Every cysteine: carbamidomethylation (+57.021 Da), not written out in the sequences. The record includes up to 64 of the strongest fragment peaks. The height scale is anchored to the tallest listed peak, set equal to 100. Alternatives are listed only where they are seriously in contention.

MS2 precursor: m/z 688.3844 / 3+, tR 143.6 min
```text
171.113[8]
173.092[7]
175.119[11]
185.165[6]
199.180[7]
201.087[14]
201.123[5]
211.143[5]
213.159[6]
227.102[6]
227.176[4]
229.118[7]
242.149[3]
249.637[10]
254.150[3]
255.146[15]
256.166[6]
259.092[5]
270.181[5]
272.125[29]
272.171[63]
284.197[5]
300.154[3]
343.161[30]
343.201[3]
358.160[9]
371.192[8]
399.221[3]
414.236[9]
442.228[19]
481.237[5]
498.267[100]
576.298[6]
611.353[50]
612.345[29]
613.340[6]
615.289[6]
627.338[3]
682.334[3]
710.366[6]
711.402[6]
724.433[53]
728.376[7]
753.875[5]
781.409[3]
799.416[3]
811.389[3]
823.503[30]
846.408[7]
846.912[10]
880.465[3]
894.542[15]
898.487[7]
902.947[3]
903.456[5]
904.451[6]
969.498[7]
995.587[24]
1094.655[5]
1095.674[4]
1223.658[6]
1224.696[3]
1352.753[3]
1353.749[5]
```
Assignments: {"y1 +R": 175.12, "y2 +P": 272.17, "y4 +PE": 498.27, "y4^2": 249.64, "y5 +L": 611.35, "y6 +I": 724.43, "y7 +V": 823.50, "y8 +A": 894.54, "y9 +T": 995.59, "y10 +V": 1094.66, "y12 +EE": 1352.75, "b3 +AAE": 272.13, "b4 +A": 343.16, "b5 +V": 442.23, "b8 +GLV": 711.40, "b10 +EE": 969.50, "y2-NH3": 255.15, "b6-H2O": 481.24, "a5": 414.24, "internal AV": 171.11, "internal TA": 173.09, "internal LV-CO": 185.17, "internal IL-CO": 199.18, "internal AE": 201.09, "internal VT": 201.12, "internal LP": 211.14, "internal LV": 213.16, "internal PE": 227.10, "internal IL": 227.18, "internal VE": 229.12, "internal EE": 259.09, "internal VGL": 270.18, "internal AVI": 284.20, "internal EAV": 300.15, "internal VEE": 358.16, "internal AEAV": 371.19, "internal GLVE": 399.22}
Best match: AAEAVGLVEEVTAVILPEPR (very strong, 98%)
Matched intensity: 80%; Source protein: Tellurite resistance protein (SPO2986, Q5LP64); Residues: 9-28; Taxon: Ruegeria pomeroyi; Residues the ladder does not order: A1-E3, G6-V8, P17-E18

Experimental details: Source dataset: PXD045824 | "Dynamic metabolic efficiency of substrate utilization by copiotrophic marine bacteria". Species in the dataset: Alteromonas macleodii and Ruegeria pomeroyi DSS-3. The proteins were cleaved with trypsin. Instrument = Orbitrap Fusion.